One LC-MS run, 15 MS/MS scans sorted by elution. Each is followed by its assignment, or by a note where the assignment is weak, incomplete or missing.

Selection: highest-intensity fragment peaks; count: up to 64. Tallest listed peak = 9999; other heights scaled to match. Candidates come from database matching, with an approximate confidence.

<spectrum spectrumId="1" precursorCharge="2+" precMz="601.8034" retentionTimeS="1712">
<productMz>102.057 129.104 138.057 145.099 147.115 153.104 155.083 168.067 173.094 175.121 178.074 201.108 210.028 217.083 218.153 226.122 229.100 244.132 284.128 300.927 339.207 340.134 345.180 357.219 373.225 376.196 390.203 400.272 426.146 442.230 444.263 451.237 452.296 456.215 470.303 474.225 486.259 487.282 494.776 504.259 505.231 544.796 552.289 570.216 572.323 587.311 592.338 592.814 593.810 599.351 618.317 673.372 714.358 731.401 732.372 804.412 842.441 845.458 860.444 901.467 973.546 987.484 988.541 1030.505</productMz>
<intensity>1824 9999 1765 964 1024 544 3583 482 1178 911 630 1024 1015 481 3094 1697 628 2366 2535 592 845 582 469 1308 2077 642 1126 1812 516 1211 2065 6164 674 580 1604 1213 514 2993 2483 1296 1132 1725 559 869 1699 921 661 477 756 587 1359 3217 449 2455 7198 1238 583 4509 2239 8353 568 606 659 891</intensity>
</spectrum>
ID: ATEPMTQAPTR
Assignment confidence: 0.99
Not ruled out: none in contention
Theoretical neutral mass: 1201.5761 Da
Error: +13.4 ppm
Cleavages seen: 8 of 10
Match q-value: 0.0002
Annotated peaks: y8 = 901.467; y8(2+) = 451.237; b2-H2O = 155.083; y6 = 673.372; b3-H2O = 284.128; y3 = 373.225; y4 = 444.263; immonium E = 102.057; y5 = 572.323; y7 = 804.412; y8-H2O(2+) = 442.230; b2 = 173.094; a2 = 145.099; y1 = 175.121; y9 = 1030.505

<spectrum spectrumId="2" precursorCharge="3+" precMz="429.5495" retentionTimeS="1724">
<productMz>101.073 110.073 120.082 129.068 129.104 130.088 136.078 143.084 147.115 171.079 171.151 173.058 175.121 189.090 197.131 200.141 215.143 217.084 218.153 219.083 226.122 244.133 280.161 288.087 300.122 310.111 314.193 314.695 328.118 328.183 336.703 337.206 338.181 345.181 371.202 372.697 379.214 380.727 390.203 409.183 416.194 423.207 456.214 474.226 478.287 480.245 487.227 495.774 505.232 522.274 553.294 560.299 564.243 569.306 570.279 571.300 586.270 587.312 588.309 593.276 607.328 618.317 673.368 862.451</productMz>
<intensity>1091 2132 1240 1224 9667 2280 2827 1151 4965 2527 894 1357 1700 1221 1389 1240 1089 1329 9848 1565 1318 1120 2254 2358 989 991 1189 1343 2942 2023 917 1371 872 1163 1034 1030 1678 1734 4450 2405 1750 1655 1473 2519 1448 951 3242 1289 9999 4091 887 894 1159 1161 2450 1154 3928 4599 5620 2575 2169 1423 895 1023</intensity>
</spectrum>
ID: RSDGATLYM[+15.9949]TR
Assignment confidence: 0.90
Not ruled out: none in contention
Theoretical neutral mass: 1285.6085 Da
Error: +14.1 ppm
Cleavages seen: 5 of 10
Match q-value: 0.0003
Annotated peaks: y4-CH4SO = 522.274; y4 = 586.270; b5 = 487.227; immonium Y = 136.078; b4 = 416.194; y1 = 175.121; y3 = 423.207

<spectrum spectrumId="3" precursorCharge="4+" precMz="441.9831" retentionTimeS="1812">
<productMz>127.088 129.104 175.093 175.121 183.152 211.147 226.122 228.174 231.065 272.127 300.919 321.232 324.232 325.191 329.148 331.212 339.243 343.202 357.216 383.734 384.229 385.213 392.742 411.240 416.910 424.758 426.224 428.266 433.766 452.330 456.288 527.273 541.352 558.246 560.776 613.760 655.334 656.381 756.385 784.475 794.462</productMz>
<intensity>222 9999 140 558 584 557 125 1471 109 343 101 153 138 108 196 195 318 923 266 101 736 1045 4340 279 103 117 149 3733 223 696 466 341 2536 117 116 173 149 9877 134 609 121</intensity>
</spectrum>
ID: KPILPTDDETQTNHR
Assignment confidence: 0.90
Not ruled out: none in contention
Theoretical neutral mass: 1763.8802 Da
Error: +13.0 ppm
Cleavages seen: 8 of 14
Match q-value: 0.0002
Annotated peaks: b4 = 452.330; y1 = 175.121; y4 = 527.273; b3 = 339.243; b3-H2O = 321.232; y3 = 426.224; y5 = 655.334; y6 = 756.385; y9(2+) = 558.246

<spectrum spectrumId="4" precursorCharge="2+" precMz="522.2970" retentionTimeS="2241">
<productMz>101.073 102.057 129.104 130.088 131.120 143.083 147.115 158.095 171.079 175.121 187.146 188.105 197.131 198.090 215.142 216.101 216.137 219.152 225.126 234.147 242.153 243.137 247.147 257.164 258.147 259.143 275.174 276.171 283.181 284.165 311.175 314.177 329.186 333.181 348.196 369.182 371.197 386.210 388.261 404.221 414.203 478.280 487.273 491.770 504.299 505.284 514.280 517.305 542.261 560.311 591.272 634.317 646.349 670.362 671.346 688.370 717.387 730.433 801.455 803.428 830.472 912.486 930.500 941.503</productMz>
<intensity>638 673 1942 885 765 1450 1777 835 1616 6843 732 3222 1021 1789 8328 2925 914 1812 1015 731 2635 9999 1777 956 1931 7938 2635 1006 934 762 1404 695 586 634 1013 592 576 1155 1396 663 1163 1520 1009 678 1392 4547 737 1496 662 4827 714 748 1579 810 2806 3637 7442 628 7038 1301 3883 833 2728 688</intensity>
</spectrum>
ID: IEIQGDLQK
Assignment confidence: 0.99
Not ruled out: none in contention
Theoretical neutral mass: 1042.5659 Da
Error: +13.0 ppm
Cleavages seen: 7 of 8
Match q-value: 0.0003
Annotated peaks: b2 = 243.137; a2 = 215.142; y7 = 801.455; y5 = 560.311; y6 = 688.370; y6-NH3 = 671.346; y8 = 930.500; y2 = 275.174; y1-H2O = 129.104; y2-NH3 = 258.147; y1 = 147.115; y3 = 388.261; int IQGD = 414.203; b2-H2O = 225.126; y2-H2O = 257.164; y1-NH3 = 130.088; y8-H2O = 912.486; y6-H2O = 670.362; immonium E = 102.057; immonium Q = 101.073; int EIQ = 371.197

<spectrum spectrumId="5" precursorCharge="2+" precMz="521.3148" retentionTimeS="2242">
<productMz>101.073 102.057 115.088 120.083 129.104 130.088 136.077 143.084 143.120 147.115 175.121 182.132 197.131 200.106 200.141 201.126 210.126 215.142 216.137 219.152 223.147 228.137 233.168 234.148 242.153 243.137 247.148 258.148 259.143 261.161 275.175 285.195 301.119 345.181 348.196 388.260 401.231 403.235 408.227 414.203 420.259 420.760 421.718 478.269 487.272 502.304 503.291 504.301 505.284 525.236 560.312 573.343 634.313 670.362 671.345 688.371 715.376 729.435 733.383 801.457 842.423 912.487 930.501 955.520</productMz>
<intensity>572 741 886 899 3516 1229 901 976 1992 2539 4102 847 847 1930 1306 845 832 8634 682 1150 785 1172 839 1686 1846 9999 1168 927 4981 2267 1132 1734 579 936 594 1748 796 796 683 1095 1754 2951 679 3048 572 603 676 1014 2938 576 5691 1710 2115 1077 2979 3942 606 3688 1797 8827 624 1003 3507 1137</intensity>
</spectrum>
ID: AAGIGVAVANAK
Assignment confidence: 0.90
Not ruled out: none in contention
Theoretical neutral mass: 1040.5978 Da
Error: +16.5 ppm
Cleavages seen: 7 of 11
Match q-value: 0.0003
Annotated peaks: y8 = 729.435; y1-H2O = 129.104; y1 = 147.115; b3 = 200.106; y6 = 573.343; y2-H2O = 200.141; y1-NH3 = 130.088; b2 = 143.084; a2 = 115.088; y2-NH3 = 201.126; y4 = 403.235; y5 = 502.304
Probable second peptide in the scan: IEIQGDLQK (2+), giving b2 = 243.137; y2 = 275.175; y3 = 388.260; y4 = 503.291; y5 = 560.312; y6 = 688.371; y7 = 801.457; y8 = 930.501

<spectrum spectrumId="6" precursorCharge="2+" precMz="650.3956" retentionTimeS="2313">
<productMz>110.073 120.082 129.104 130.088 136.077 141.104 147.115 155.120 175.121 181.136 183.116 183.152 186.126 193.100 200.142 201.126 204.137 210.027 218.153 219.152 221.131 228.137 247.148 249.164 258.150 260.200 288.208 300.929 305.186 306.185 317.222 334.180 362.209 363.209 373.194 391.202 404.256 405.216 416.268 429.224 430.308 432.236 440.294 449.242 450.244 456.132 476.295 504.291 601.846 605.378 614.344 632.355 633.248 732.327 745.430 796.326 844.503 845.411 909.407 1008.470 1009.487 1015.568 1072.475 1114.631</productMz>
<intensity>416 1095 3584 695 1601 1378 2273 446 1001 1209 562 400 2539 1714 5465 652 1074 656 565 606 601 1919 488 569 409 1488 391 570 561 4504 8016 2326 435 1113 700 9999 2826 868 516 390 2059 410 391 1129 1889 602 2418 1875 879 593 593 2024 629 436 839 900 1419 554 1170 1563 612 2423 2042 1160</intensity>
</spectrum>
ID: KRGVQVQM[+15.9949]IPK
Assignment confidence: 0.55
Not ruled out: none in contention
Annotated peaks: y1-H2O = 129.104; y9 = 1015.568; y1 = 147.115; y5 = 632.355; y4 = 504.291; y1-NH3 = 130.088

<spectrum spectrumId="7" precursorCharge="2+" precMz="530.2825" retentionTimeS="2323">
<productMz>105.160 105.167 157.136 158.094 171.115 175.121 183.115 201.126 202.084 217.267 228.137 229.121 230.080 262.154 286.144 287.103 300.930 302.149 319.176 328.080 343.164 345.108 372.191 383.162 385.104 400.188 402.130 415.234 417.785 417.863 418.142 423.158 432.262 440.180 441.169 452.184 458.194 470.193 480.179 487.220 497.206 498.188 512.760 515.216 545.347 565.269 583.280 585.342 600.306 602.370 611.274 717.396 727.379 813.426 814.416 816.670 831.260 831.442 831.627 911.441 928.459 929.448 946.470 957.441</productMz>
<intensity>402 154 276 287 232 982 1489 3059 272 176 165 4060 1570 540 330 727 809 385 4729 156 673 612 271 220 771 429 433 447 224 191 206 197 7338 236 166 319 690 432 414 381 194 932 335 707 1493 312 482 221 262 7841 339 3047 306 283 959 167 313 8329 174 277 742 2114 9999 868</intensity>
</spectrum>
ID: IDNDGILGSR
Assignment confidence: 0.99
Not ruled out: none in contention
Theoretical neutral mass: 1058.5356 Da
Error: +14.0 ppm
Cleavages seen: 9 of 9
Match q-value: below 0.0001
Annotated peaks: y9 = 946.470; y8 = 831.442; y6 = 602.370; y4 = 432.262; y3 = 319.176; b2 = 229.121; a2 = 201.126; y7 = 717.396; y9-NH3 = 929.448; int DN = 230.080; y5 = 545.347; y1 = 175.121; y8-NH3 = 814.416; b5-NH3 = 498.188; y9-H2O = 928.459; int NDG = 287.103; b5 = 515.216; b4 = 458.194; b3 = 343.164; int DND = 345.108; y2 = 262.154; y4-NH3 = 415.234; int DNDG = 402.130; int NDGI = 400.188; y3-NH3 = 302.149; a5 = 487.220; b6-NH3 = 611.274; int DGI = 286.144; y1-NH3 = 158.094; y8-H2O = 813.426; int DN-CO = 202.084; b4-H2O = 440.180; int GI = 171.115; y6-NH3 = 585.342; b5-H2O = 497.206; b4-NH3 = 441.169

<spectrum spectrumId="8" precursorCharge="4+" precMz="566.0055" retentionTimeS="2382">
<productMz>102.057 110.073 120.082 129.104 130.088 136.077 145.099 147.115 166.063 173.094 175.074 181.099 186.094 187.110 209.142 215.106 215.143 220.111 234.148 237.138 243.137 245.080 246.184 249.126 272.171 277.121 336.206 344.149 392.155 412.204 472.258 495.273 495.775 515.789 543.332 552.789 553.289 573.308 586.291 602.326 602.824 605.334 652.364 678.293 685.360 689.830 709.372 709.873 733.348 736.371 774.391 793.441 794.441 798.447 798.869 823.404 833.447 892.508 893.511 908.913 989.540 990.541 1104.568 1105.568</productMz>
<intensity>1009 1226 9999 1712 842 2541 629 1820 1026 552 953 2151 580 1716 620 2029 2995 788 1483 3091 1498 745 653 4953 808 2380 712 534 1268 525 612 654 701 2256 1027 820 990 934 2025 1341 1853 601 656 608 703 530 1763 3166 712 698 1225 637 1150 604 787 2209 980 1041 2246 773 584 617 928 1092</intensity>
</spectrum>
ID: IEDSGYMSHDGFVSYTHTSK
Assignment confidence: 0.90
Not ruled out: none in contention
Theoretical neutral mass: 2259.9743 Da
Error: +8.2 ppm
Cleavages seen: 11 of 19
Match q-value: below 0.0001
Annotated peaks: immonium F = 120.082; a2 = 215.143; immonium Y = 136.077; y7 = 823.404; y1 = 147.115; y1-H2O = 129.104; b2 = 243.137; y2 = 234.148; immonium H = 110.073; immonium E = 102.057; y5 = 573.308; y1-NH3 = 130.088; y14(2+) = 798.869; y16(2+) = 908.913; y13(2+) = 733.348; y6 = 736.371; y4 = 472.258; y12(2+) = 689.830; y7(2+) = 412.204

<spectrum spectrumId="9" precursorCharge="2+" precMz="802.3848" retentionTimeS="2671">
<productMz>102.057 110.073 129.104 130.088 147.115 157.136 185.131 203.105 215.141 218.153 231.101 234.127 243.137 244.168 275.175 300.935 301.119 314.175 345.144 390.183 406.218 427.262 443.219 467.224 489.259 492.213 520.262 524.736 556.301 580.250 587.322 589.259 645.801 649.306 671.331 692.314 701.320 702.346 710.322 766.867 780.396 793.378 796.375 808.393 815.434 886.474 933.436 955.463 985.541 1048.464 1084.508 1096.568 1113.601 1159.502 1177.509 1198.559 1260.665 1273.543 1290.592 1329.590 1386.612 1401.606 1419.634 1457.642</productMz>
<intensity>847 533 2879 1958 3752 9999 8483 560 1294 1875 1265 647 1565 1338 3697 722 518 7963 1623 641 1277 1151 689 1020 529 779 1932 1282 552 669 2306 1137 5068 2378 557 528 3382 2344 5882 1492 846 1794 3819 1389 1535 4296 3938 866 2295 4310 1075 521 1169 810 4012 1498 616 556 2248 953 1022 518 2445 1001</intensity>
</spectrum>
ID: AIELEDHFENMGAK
Assignment confidence: 0.99
Not ruled out: none in contention
Theoretical neutral mass: 1602.7348 Da
Error: +12.6 ppm
Cleavages seen: 13 of 13
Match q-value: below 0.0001
Annotated peaks: a2 = 157.136; b2 = 185.131; b3 = 314.175; y12(2+) = 710.322; y11(2+) = 645.801; y9 = 1048.464; y10 = 1177.509; y8 = 933.436; y7 = 796.375; y1 = 147.115; y3 = 275.175; y12-H2O(2+) = 701.320; y1-H2O = 129.104; y12 = 1419.634; y6 = 649.306; y11 = 1290.592; y1-NH3 = 130.088; y5 = 520.262; y2 = 218.153; parent-H2O(2+) = 793.378; int IE = 243.137; b10 = 1198.559; y13(2+) = 766.867; b7 = 808.393; int IE-CO = 215.141; y9(2+) = 524.736; y4 = 406.218; b4 = 427.262; y10(2+) = 589.259; b9 = 1084.508; b12 = 1386.612; y8(2+) = 467.224; b13 = 1457.642; b11 = 1329.590; b8 = 955.463; immonium E = 102.057; a7 = 780.396; y10-H2O = 1159.502; y10-H2O(2+) = 580.250; b6 = 671.331; b5 = 556.301; immonium H = 110.073
Probable second peptide in the scan: TENFQVAIDGPASAGK (2+), giving b2 = 231.101; b3 = 345.144; b4 = 492.213; y7 = 587.322; y8 = 702.346; y9 = 815.434; y10 = 886.474; y11 = 985.541; y12 = 1113.601; y13 = 1260.665

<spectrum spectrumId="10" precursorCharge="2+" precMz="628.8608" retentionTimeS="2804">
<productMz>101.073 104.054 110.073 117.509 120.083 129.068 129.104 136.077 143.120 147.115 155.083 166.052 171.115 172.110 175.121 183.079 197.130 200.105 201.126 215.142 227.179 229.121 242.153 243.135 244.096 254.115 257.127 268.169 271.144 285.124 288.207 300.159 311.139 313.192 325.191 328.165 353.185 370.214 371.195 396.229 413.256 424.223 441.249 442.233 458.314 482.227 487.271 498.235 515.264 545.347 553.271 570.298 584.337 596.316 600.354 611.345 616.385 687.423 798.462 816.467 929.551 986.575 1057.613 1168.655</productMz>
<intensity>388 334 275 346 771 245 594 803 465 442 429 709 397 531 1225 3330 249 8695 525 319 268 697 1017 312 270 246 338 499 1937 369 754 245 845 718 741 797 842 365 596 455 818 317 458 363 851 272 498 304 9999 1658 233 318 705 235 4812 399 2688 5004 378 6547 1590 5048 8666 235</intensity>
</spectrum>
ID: AQAGLEAASGLIR
Assignment confidence: 0.99
Not ruled out: none in contention
Theoretical neutral mass: 1255.6884 Da
Error: +14.8 ppm
Cleavages seen: 10 of 12
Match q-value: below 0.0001
Annotated peaks: b2 = 200.105; y11 = 1057.613; y8 = 816.467; y10 = 986.575; y7 = 687.423; b2-NH3 = 183.079; y6 = 616.385; b3 = 271.144; y5 = 545.347; y9 = 929.551; y1 = 175.121; int AGL = 242.153; y4 = 458.314; b4-NH3 = 311.139; a5 = 413.256; b4 = 328.165; y2 = 288.207; y12-H2O(2+) = 584.337; int AGLE = 371.195; a2 = 172.110; int GL-CO = 143.120; b5 = 441.249; int GL = 171.115; immonium Q = 101.073; y8-H2O = 798.462; int QAGL = 370.214; int QAG = 257.127; int LE-CO = 215.142; b6 = 570.298; b5-NH3 = 424.223; int LE = 243.135; int LI = 227.179; b3-NH3 = 254.115; int GLE = 300.159; int AG = 129.068; y12-NH3 = 1168.655; b6-NH3 = 553.271

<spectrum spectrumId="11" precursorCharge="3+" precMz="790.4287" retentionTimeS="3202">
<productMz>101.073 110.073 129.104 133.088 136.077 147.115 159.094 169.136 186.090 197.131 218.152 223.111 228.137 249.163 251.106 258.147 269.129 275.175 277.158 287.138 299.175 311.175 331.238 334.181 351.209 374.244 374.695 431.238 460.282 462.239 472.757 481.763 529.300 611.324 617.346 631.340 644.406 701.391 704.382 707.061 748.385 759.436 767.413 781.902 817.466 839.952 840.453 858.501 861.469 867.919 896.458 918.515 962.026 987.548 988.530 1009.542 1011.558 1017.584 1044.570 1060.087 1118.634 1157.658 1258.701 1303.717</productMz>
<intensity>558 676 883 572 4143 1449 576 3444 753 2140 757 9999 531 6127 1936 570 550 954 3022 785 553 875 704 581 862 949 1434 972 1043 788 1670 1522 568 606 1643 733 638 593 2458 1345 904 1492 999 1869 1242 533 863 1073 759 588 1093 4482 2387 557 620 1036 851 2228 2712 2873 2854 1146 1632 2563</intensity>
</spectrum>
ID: SYPVNTAQHLTIGEVDAIELAK
Assignment confidence: 0.99
Not ruled out: none in contention
Theoretical neutral mass: 2368.2274 Da
Error: +15.5 ppm
Cleavages seen: 14 of 21
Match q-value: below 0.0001
Annotated peaks: a2 = 223.111; immonium Y = 136.077; y20(2+) = 1060.087; y10 = 1044.570; y18(2+) = 962.026; b2 = 251.106; y12 = 1258.701; y7 = 759.436; y1 = 147.115; y20(3+) = 707.061; y11 = 1157.658; y8 = 858.501; y4 = 460.282; y1-H2O = 129.104; int PVN = 311.175; y19(2+) = 1011.558; int NTA = 287.138; y2 = 218.152; y3 = 331.238; immonium H = 110.073; y6 = 644.406; int PVNTAQ = 611.324; immonium Q = 101.073; y9 = 987.548; int NTA-H2O = 269.129
Probable second peptide in the scan: YLGQTVTLSGWVQK (2+), giving y2 = 275.175; b2 = 277.158; b3 = 334.181; y3 = 374.244; b4 = 462.239; y5 = 617.346; y6 = 704.382; y7 = 817.466; y8 = 918.515; y9 = 1017.584; y10 = 1118.634; y12 = 1303.717

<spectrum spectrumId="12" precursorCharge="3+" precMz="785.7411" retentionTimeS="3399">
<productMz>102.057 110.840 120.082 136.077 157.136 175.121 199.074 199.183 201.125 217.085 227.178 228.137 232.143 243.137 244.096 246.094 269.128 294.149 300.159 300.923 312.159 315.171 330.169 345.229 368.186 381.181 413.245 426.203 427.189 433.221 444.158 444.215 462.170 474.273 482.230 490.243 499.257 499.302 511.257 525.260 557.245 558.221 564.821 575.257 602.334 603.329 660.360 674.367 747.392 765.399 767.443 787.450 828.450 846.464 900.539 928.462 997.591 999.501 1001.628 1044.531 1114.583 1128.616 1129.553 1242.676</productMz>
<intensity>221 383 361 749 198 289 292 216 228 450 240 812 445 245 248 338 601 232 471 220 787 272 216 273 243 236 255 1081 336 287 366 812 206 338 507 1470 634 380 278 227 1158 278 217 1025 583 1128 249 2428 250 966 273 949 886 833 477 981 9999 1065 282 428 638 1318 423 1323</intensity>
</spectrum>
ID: FVIHYSVPGNIEAYYQEIGR
Assignment confidence: 0.99
Not ruled out: none in contention
Theoretical neutral mass: 2354.1695 Da
Error: +13.5 ppm
Cleavages seen: 12 of 19
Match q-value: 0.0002
Annotated peaks: y8 = 999.501; y7 = 928.462; y6 = 765.399; b7-H2O = 828.450; b7 = 846.464; immonium Y = 136.077; b10 = 1114.583; y5 = 602.334; y2 = 232.143; immonium F = 120.082; y4 = 474.273; y1 = 175.121; y3 = 345.229; b6 = 747.392; b5 = 660.360; immonium E = 102.057
Probable second peptide in the scan: ESINMPLIALGGSNR (2+), giving b2 = 217.085; b3 = 330.169; y4 = 433.221; b4 = 444.215; y5 = 490.243; b5 = 575.257; y6 = 603.329; y7 = 674.367; y8 = 787.450; y9 = 900.539; y10 = 997.591; y12 = 1242.676

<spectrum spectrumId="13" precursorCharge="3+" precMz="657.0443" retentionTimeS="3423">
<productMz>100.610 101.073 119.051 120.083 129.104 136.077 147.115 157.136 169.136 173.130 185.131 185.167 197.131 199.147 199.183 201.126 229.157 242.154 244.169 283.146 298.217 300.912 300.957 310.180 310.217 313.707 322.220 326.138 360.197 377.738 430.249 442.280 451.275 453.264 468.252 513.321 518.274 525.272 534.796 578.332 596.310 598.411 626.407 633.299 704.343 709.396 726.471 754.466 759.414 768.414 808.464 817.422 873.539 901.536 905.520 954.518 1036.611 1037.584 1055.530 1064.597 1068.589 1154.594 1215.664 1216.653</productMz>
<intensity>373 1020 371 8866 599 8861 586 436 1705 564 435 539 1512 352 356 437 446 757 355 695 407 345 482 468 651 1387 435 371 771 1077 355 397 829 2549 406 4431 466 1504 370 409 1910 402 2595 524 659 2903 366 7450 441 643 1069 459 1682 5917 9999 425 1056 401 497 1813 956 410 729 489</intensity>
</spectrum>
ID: RATLALQFYPVLAGSAYK
Assignment confidence: 0.99
Not ruled out: none in contention
Theoretical neutral mass: 1968.0833 Da
Error: +14.1 ppm
Cleavages seen: 13 of 17
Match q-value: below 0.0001
Annotated peaks: y9 = 905.520; immonium F = 120.083; immonium Y = 136.077; b7 = 754.466; b8 = 901.536; b5 = 513.321; y7 = 709.396; b6 = 626.407; y9(2+) = 453.264; y6 = 596.310; b9 = 1064.597; int PV-CO = 169.136; a8 = 873.539; int PV = 197.131; y5 = 525.272; b6(2+) = 313.707; b7(2+) = 377.738; y8 = 808.464; a9 = 1036.611; immonium Q = 101.073; y10 = 1068.589; b8(2+) = 451.275; int YPV = 360.197; int LQ = 242.154; y11 = 1215.664; int PVL = 310.217; y1-H2O = 129.104; y1 = 147.115; y2 = 310.180; int LA-CO = 157.136; int LA = 185.131; int LAL = 298.217; y4 = 468.252; a6 = 598.411; b4 = 442.280; y10(2+) = 534.796; a7 = 726.471

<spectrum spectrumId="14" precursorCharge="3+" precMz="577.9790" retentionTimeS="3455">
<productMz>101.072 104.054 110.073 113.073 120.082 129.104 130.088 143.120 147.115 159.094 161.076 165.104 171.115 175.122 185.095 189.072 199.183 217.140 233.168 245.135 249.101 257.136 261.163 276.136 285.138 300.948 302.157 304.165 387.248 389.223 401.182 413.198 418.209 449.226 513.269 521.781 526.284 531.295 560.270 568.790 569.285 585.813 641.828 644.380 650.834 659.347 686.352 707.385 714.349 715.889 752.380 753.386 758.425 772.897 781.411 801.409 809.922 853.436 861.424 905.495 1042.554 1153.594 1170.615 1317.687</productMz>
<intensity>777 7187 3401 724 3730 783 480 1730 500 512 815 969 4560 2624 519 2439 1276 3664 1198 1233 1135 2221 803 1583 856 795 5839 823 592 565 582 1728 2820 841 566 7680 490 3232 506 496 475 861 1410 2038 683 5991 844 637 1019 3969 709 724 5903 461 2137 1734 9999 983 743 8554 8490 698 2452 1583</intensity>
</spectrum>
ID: IGMIFQHFNLLNER
Assignment confidence: 0.99
Not ruled out: none in contention
Theoretical neutral mass: 1730.8926 Da
Error: +13.0 ppm
Cleavages seen: 13 of 13
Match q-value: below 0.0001
Annotated peaks: y13(2+) = 809.922; y7 = 905.495; y8 = 1042.554; y8(2+) = 521.781; immonium M = 104.054; y10(2+) = 659.347; y6 = 758.425; b3 = 302.157; b2 = 171.115; y11(2+) = 715.889; immonium F = 120.082; int MI-CO = 217.140; immonium H = 110.073; y4 = 531.295; y3 = 418.209; y1 = 175.122; y9 = 1170.615; int GM = 189.072; y12(2+) = 781.411; y5 = 644.380; y13-NH3(2+) = 801.409; a2 = 143.120; int FQH = 413.198; int FQ = 276.136; y10 = 1317.687; int MI = 245.135; int IF-CO = 233.168; y9(2+) = 585.813; int HF = 285.138; int GMIF = 449.226; y2 = 304.165; int GM-CO = 161.076; int IF = 261.163; immonium Q = 101.072; y9-NH3 = 1153.594; y10-NH3(2+) = 650.834; y3-NH3 = 401.182; y8-NH3(2+) = 513.269; int IFQ = 389.223; int FQHF = 560.270; int IFQH = 526.284; y12-NH3(2+) = 772.897

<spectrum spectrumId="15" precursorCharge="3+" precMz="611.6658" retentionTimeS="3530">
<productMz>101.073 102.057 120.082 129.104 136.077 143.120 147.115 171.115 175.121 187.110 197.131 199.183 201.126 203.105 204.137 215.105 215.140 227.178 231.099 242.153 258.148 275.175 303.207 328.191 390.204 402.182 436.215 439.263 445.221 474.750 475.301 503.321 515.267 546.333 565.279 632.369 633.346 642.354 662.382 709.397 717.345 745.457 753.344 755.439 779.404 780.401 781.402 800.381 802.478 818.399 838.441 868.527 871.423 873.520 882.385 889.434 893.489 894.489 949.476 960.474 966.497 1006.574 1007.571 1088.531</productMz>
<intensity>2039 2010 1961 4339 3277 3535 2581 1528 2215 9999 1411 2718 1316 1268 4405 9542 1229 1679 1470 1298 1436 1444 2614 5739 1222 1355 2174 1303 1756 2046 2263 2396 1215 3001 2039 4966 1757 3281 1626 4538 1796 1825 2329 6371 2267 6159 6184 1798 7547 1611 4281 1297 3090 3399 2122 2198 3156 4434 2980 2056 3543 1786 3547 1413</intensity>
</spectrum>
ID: TYHLMATAAAGLESLVGK
Assignment confidence: 0.99
Not ruled out: none in contention
Theoretical neutral mass: 1831.9502 Da
Error: +13.8 ppm
Cleavages seen: 13 of 17
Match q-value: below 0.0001
Annotated peaks: y2-NH3 = 187.110; y8 = 802.478; y6 = 632.369; y2 = 204.137; y1-H2O = 129.104; y9 = 873.520; immonium Y = 136.077; b8-H2O = 871.423; y3 = 303.207; y1 = 147.115; y5 = 503.321; b8 = 889.434; b8-H2O(2+) = 436.215; b9 = 960.474; immonium E = 102.057; y7 = 745.457; b7-H2O = 800.381; b6 = 717.345; b8(2+) = 445.221; b7 = 818.399; b11 = 1088.531; b3 = 402.182; int AGL = 242.153; b4 = 515.267

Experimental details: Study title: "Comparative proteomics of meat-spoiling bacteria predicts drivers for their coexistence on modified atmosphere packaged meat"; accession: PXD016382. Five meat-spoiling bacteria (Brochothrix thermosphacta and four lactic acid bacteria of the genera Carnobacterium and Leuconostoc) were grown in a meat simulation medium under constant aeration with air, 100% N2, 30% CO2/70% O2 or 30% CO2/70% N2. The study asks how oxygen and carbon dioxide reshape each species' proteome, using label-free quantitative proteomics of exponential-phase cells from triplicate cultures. Sample details: material: bacterial cells; medium: meat simulation medium; time: exponential growth phase. For digestion, trypsin was used. Instrument and fragmentation method: Q Exactive HF-X, HCD.